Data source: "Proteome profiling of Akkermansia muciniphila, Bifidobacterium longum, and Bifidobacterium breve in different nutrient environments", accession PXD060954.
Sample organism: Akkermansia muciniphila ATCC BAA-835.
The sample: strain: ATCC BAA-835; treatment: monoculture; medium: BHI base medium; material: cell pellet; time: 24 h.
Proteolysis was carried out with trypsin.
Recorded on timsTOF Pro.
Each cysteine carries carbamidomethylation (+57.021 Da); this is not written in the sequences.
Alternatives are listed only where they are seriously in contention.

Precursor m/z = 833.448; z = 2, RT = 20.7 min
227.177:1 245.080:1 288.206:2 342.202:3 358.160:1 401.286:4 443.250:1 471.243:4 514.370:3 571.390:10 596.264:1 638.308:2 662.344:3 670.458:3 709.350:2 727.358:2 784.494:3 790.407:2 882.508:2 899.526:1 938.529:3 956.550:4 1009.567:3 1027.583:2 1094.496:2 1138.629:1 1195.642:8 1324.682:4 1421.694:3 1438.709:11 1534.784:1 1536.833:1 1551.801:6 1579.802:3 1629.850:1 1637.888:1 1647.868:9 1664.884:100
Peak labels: 227.177 (b2); 288.206 (y2); 342.202 (b3); 358.160 (int. LDE); 401.286 (y3); 443.250 (a4); 471.243 (b4); 514.370 (y4); 571.390 (y5); 670.458 (y6); 784.494 (y7); 882.508 (y8-NH3); 899.526 (y8); 938.529 (y9-H2O); 956.550 (y9); 1009.567 (y10-H2O); 1027.583 (y10); 1138.629 (y11); 1195.642 (y12); 1324.682 (y13); 1421.694 (y14-H2O); 1534.784 (y15-H2O)
Possible peptides:
1. LLDEGQ[-17.0265]AGDNVGLLLR - 40%